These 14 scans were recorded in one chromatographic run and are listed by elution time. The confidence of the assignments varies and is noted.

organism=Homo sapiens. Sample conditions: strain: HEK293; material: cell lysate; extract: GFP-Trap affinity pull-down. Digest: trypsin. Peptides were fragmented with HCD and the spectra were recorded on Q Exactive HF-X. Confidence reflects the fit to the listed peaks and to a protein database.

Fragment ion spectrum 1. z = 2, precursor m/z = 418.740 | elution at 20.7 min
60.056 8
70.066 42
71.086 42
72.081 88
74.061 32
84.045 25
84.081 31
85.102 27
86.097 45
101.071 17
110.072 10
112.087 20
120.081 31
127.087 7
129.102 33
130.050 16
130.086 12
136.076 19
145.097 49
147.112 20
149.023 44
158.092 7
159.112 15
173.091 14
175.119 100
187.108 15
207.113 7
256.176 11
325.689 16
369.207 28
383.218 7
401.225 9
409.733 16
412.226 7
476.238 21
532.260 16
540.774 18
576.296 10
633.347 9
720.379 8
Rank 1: VSFATRR (confidence 95%)
Matched intensity: 41%
Cleavages seen: 3 of 6
Labelled peaks: 175.12 y1, 72.08 imm V, 74.06 imm T, 120.08 imm F, 369.21 y6^2, 112.09 imm R-NH3, 325.69 y5^2, 409.73 parent-H2O^2, 187.11 b2, 159.11 a2, 633.35 y5-NH3, 720.38 y6-NH3, 158.09 y1-NH3

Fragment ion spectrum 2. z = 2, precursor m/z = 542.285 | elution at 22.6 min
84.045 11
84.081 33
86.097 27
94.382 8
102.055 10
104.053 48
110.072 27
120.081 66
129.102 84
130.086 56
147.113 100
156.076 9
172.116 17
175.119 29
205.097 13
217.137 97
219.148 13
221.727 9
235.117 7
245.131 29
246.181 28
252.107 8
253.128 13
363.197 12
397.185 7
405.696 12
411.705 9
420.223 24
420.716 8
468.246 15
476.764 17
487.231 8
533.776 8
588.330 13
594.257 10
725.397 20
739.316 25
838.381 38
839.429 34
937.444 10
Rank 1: MLNHENVVK (confidence 99%)
Matched intensity: 77%
Cleavages seen: 7 of 8
Labelled peaks: 147.11 y1, 217.14 a2, 129.10 y1-H2O, 130.09 y1-NH3, 104.05 imm M, 838.38 b7, 839.43 y7, 84.08 imm K-NH3, 245.13 b2, 246.18 y2, 86.10 imm L/I, 110.07 imm H, 739.32 b6, 420.22 y7^2, 725.40 y6, 476.76 y8^2, 468.25 y8-NH3^2, 588.33 y5, 363.20 y6^2, 84.05 imm E-H2O, 937.44 b8, 102.06 imm E, 411.71 y7-NH3^2, 533.78 parent-NH3^2, 252.11 internal NH

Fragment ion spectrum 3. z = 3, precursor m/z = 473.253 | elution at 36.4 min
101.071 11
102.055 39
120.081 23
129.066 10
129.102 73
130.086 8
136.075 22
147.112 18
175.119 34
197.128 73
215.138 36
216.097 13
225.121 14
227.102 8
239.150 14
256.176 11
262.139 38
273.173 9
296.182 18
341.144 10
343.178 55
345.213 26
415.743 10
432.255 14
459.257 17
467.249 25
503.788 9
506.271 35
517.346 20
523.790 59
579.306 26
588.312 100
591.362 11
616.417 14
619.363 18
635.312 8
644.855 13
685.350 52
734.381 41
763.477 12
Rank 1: ELECIREIKER (confidence 99%)
Matched intensity: 36%
Cleavages seen: 7 of 10
Labelled peaks: 588.31 y9^2, 523.79 y8^2, 102.06 a1, 215.14 a2, 175.12 y1, 579.31 y9-H2O^2, 467.25 parent-H2O^3, 225.12 b2-H2O, 432.26 y3, 644.86 y10^2, 415.74 y6^2, 273.17 y4^2

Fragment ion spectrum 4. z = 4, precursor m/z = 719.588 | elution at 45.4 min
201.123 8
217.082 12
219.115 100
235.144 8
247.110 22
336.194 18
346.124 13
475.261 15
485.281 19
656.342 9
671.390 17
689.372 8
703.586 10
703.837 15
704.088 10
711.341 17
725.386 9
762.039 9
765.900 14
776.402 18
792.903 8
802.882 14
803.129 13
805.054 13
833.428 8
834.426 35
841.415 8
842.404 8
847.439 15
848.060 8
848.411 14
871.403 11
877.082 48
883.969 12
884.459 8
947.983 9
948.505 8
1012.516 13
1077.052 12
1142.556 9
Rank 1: M(ox)VSEEMEEQVHSIRGSSSANPVNSVR (confidence 90%)
Matched intensity: 66%
Cleavages seen: 11 of 25
Labelled peaks: 219.12 a2, 877.08 y24^3, 834.43 y16^2, 247.11 b2, 336.19 y6^2, 671.39 y6, 703.84 parent-CH4SO^4 M+1, 475.26 y4, 765.90 y15^2, 346.12 internal SEE, 1012.52 y19^2, 805.05 y22^3, 217.08 internal SE, 883.97 y17^2, 704.09 parent-CH4SO^4 M+2, 703.59 parent-CH4SO^4, 762.04 y21^3, 947.98 y18^2, 1142.56 y21^2, 848.06 y23^3, 201.12 internal SI

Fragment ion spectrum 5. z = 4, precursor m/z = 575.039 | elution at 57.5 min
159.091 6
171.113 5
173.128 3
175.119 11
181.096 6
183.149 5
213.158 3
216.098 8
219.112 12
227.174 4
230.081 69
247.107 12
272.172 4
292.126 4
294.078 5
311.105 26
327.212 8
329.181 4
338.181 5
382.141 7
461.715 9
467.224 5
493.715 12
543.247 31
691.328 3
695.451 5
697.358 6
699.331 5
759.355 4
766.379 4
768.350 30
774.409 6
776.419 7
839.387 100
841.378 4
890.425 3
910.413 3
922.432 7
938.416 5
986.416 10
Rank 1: YQLLVYHADSLFHDKEYR (confidence 90%)
Matched intensity: 8%
Cleavages seen: 6 of 17
Labelled peaks: 175.12 y1, 338.18 y2, 467.22 y3, 759.36 y12^2, 766.38 parent^3, 292.13 b2, 890.43 y14^2

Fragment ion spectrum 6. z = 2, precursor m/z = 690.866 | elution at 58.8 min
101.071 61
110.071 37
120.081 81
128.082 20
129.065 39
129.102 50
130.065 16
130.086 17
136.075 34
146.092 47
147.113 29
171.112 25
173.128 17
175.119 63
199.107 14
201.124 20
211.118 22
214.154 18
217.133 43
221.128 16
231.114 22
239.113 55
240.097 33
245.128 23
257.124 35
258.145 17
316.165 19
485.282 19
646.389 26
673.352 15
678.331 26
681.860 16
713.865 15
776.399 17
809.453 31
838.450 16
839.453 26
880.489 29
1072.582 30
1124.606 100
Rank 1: QQPFAYGTLTVR (confidence 90%)
Matched intensity: 55%
Cleavages seen: 5 of 11
Labelled peaks: 1124.61 y10, 120.08 imm F, 175.12 y1, 101.07 a1, 239.11 b2-H2O, 217.13 internal PF-CO, 257.12 b2, 136.08 imm Y, 240.10 b2-NH3, 809.45 y7, 880.49 y8, 646.39 y6, 245.13 internal PF, 201.12 internal TV, 316.17 internal PFA, 173.13 internal TV-CO, 681.86 parent-H2O^2

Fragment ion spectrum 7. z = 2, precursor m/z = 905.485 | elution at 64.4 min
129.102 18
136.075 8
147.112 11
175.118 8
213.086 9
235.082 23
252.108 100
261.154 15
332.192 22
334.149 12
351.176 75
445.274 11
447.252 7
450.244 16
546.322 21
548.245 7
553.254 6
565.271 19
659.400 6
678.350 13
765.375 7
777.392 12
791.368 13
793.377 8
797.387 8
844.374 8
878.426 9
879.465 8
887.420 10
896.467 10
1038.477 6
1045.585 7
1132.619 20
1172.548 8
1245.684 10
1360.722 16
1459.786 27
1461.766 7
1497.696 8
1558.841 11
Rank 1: NHVVDISESGLITIAGGK (confidence 99%)
Matched intensity: 79%
Cleavages seen: 13 of 17
Labelled peaks: 252.11 b2, 351.18 b3, 1459.79 y15, 235.08 b2-NH3, 332.19 y4, 546.32 y6, 1132.62 y12, 565.27 b5, 129.10 y1-H2O, 450.24 b4, 1360.72 y14, 261.15 y3, 678.35 b6, 334.15 b3-NH3, 1558.84 y16, 147.11 y1, 445.27 y5, 1245.68 y13, 896.47 parent-H2O^2, 765.38 b7, 1461.77 b14-NH3, 548.25 b5-NH3, 1045.59 y11, 1038.48 b10, 659.40 y7

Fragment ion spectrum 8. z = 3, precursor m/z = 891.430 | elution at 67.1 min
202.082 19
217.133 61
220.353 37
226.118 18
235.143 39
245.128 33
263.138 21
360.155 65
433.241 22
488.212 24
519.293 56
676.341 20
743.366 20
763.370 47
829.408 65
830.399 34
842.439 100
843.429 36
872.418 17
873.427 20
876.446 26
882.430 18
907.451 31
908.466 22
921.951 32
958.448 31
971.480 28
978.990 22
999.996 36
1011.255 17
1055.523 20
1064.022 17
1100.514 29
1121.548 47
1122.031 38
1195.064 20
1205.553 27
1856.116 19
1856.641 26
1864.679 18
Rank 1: ADPFDQGVVATDEVKEEPPEPFQK (confidence 90%)
Matched intensity: 39%
Cleavages seen: 10 of 23
Labelled peaks: 842.44 y7, 360.16 internal DPF, 519.29 y4, 1121.55 y20^2, 1000.00 y18^2, 921.95 y16^2, 1100.51 y9, 971.48 y8, 488.21 internal PFDQ, 1055.52 y19-NH3^2, 1195.06 y21^2, 1064.02 y19^2, 872.42 y15^2

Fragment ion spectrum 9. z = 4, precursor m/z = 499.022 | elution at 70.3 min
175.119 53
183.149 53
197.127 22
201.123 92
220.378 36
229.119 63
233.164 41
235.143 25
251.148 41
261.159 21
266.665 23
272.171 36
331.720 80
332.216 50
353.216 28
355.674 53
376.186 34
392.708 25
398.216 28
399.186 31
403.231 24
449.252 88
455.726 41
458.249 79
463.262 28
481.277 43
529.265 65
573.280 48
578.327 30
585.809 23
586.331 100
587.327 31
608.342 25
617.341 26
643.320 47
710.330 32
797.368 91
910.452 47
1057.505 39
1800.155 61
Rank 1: QLKQPIDIFLSHDWPR (confidence 99%)
Matched intensity: 59%
Cleavages seen: 10 of 15
Labelled peaks: 201.12 internal LS, 797.37 y6, 458.25 y3, 529.27 y8^2, 229.12 internal ID, 355.67 y5^2, 175.12 y1, 573.28 y4, 910.45 y7, 643.32 y10^2, 481.28 b4-NH3, 233.16 internal IF-CO, 455.73 y7^2, 1057.51 y8, 272.17 y2, 376.19 internal DIF, 710.33 y5, 399.19 y6^2, 578.33 b5-NH3, 353.22 b3-NH3, 403.23 b7-H2O^2, 585.81 y9^2, 261.16 internal IF

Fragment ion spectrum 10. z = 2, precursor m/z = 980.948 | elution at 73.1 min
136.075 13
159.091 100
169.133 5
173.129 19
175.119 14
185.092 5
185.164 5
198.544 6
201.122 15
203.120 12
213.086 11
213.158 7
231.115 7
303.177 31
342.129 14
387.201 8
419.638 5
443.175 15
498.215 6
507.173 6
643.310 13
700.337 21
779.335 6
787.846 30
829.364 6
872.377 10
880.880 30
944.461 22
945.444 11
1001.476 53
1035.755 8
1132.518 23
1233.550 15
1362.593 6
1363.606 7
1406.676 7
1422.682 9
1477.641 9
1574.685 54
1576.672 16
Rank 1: TVWPDETMGPFGPQDQR (confidence 99%)
Matched intensity: 81%
Cleavages seen: 12 of 16
Labelled peaks: 159.09 imm W, 1574.69 y14, 1001.48 y9, 303.18 y2, 787.85 y14^2, 880.88 y15^2, 1132.52 y10, 944.46 y8, 700.34 y6, 173.13 a2, 443.18 internal PDET, 201.12 b2, 1233.55 y11, 175.12 y1, 342.13 internal PDE, 643.31 y5, 213.09 internal PD, 872.38 y15-NH3^2, 1477.64 y13, 387.20 b3, 1363.61 y12 M+1, 1362.59 y12, 779.34 y14-NH3^2, 829.36 b7, 185.09 internal PD-CO

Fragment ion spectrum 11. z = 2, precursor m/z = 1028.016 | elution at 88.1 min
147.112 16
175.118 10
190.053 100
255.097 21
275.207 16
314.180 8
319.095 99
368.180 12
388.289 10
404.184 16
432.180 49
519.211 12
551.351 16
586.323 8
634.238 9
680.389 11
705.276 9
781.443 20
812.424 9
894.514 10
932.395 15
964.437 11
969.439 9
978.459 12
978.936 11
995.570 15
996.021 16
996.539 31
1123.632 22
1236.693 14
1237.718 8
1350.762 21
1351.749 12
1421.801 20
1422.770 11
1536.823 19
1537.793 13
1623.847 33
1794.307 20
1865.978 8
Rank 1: (ac)-M(ox)ELSDANLQTLTEYLKK (confidence 99%)
Matched intensity: 77%
Cleavages seen: 15 of 16
Labelled peaks: 190.05 b1, 319.10 b2, 432.18 b3, 1623.85 y14, 1123.63 y9, 1350.76 y11, 255.10 b2-CH4SO, 1421.80 y12, 781.44 y6, 1536.82 y13, 147.11 y1, 275.21 y2, 551.35 y4, 996.02 parent-CH4SO^2, 404.18 a3, 932.40 b8, 995.57 y8, 519.21 b4, 368.18 b3-CH4SO, 680.39 y5, 894.51 y7, 388.29 y3, 812.42 y14^2, 705.28 b6, 634.24 b5, 1865.98 y16

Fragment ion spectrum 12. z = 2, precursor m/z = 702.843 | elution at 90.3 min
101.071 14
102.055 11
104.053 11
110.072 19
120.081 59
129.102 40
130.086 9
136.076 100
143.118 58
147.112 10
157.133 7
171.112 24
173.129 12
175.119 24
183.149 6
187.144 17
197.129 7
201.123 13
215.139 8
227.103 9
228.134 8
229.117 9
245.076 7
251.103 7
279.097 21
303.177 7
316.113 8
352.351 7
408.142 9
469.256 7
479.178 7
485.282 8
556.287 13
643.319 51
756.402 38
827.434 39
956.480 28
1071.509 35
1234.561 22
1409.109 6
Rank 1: GIYDEAISSFFR (confidence 99%)
Matched intensity: 75%
Cleavages seen: 9 of 11
Labelled peaks: 136.08 imm Y, 120.08 imm F, 143.12 a2, 643.32 y5, 827.43 y7, 756.40 y6, 1071.51 y9, 956.48 y8, 171.11 b2, 175.12 y1, 1234.56 y10, 279.10 internal YD, 556.29 y4, 201.12 internal IS, 173.13 internal IS-CO, 102.06 imm E, 408.14 internal YDE, 316.11 internal DEA, 469.26 y3, 479.18 internal YDEA, 251.10 internal YD-CO, 245.08 internal DE

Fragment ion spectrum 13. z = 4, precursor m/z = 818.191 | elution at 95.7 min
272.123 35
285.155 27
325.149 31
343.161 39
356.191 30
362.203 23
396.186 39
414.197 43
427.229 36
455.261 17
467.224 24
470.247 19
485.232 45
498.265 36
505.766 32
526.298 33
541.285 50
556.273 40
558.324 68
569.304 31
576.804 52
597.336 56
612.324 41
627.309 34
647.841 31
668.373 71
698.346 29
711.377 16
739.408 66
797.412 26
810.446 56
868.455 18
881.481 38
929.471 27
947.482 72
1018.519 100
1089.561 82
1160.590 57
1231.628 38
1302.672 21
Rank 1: IIRGPEDQTVLLVTVPDFSATQTACLVNLR (confidence 60%); something else (confidence 40%)
Labelled peaks: 668.37 b12^2, 505.77 b9^2, 1302.67 y24^2
Further peaks fit a co-eluting peptide: EAAAAAAAAVAAAAAAAAAAEPYPVSGAK/3 at m/z 818.76, with 272.12 b3, 343.16 b4, 362.20 y4, 414.20 b5, 485.23 b6, 556.27 b7, 558.32 y6, 627.31 b8, 698.35 b9, 797.41 b10, 868.46 b11, 947.48 y9, 1018.52 y10, 1089.56 y11, 1160.59 y12, 1231.63 y13

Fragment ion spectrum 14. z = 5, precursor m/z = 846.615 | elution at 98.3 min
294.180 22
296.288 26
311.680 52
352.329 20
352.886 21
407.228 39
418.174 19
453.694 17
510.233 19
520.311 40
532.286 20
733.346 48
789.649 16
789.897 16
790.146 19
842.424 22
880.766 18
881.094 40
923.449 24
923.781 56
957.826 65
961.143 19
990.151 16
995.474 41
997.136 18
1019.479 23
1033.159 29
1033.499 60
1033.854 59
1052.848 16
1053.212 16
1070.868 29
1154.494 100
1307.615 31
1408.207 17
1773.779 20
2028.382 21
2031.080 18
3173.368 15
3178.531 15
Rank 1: AYM(ox)QNPNAIILCIQDGSVDAERSIVTDLVSQMDPHGRR (confidence 60%); something else (confidence 40%)
Labelled peaks: 1033.50 y28^3 M+1, 923.78 y25^3 M+1, 311.68 y5^2, 995.47 y27^3, 881.09 y24^3 M+1, 1070.87 y29^3, 1033.16 y28^3, 923.45 y25^3, 1019.48 b9, 842.42 y23^3, 961.14 y26^3, 880.77 y24^3